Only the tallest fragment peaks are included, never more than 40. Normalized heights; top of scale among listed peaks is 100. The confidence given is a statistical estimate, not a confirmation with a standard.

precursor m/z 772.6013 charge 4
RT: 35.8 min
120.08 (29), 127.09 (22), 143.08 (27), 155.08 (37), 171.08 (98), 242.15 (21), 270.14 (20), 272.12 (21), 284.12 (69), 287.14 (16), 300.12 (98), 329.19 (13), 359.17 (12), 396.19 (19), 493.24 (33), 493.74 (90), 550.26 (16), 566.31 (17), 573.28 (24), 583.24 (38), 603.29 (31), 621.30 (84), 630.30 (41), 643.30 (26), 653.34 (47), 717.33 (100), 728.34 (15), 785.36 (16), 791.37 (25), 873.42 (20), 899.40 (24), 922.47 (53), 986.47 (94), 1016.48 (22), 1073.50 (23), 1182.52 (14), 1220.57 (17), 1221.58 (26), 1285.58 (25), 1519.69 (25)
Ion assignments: y3 (329.19); y5 (573.28); y5²⁺ (287.14); y6 (630.30); y7 (717.33); y7²⁺ (359.17); y9 (873.42); y10 (986.47); y10²⁺ (493.74); y13 (1285.58); y13²⁺ (643.30); b2 (155.08); b6 (493.24); b7 (550.26); b8 (621.30); b10 (791.37); b12 (1016.48); b13 (1073.50); b14 (1220.57); b17 (1519.69); y7-CH4SO (653.34); y10-CH4SO (922.47); y13-CH4SO (1221.58); b8-H2O (603.29); a2 (127.09); internal P[Oxidation]G-CO (143.08); internal P[Oxidation]G (171.08); internal P[Oxidation]GV (270.14); internal PGE (284.12); internal GEP[Oxidation] (300.12); internal P[Oxidation]GPQ (396.19); internal PGEP[Oxidation]GE (583.24); imm F (120.08)
Candidates, best first:
* GPP[Oxidation]GPAGAP[Oxidation]GPQGFQGNPGEP[Oxidation]GEP[Oxidation]GVSGPM[Oxidation]GPR [low]

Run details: The sample under study is from Homo sapiens. Sample details: material: intervertebral disc; clinical group: degenerative disc disease. Proteolysis was carried out with trypsin. Fragmentation was carried out by HCD, with Q Exactive HF as the instrument.